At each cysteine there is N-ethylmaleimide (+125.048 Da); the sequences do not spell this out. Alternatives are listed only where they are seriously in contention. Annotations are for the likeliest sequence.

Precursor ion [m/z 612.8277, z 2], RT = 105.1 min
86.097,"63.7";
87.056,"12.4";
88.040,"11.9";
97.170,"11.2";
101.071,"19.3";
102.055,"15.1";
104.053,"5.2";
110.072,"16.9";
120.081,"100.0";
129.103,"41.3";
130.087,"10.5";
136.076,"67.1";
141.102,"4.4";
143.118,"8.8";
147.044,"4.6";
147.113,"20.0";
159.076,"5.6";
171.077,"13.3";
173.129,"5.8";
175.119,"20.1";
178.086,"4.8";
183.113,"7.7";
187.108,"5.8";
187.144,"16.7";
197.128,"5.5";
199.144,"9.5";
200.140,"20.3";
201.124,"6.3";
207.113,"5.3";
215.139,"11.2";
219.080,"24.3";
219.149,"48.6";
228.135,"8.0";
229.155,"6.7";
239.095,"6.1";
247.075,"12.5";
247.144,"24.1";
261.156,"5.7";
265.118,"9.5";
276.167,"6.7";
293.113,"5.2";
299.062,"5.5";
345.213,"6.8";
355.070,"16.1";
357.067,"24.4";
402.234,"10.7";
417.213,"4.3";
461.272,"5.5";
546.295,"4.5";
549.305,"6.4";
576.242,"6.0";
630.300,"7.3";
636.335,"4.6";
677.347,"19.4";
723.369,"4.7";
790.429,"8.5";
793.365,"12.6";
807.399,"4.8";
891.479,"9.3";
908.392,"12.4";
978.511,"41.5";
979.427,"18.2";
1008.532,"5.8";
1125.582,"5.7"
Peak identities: 147.11 y1; 261.16 y2; 461.27 y4; 677.35 y6; 790.43 y7; 891.48 y8; 978.51 y9; 1125.58 y10; 247.14 b2; 129.10 y1-H2O; 130.09 y1-NH3; 417.21 b4-H2O; 219.15 a2; 86.10 Imm-L/I; 87.06 Imm-N; 102.06 Imm-E; 120.08 Imm-F
Peptide call: VFSTISESLNK - 99%
PTMs: none; Elemental formula: C54H89N13O19; Intensity explained: 46%; Bonds covered: 8 of 10; Measured neutral mass: 1223.641 Da; Residues whose order the peaks leave open: S6-E7, S8-L9
Probable co-eluting peptide: NLQDGYQHM(+15.99)LHYRHDDGSFSSFGPTK, 5+, precursor 611.48. Ions: 228.14 b2; 345.21 y3; 402.23 y4; 549.31 y5; 636.34 y6; 723.37 y7

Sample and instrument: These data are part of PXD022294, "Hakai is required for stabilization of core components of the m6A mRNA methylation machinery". The biological source of the sample is Drosophila melanogaster. Sample conditions: strain: S2R+; material: cells; genotype: control knockdown (lacZ dsRNA). Protein cleavage by trypsin. Fragmentation by HCD; spectra measured on Q Exactive Plus.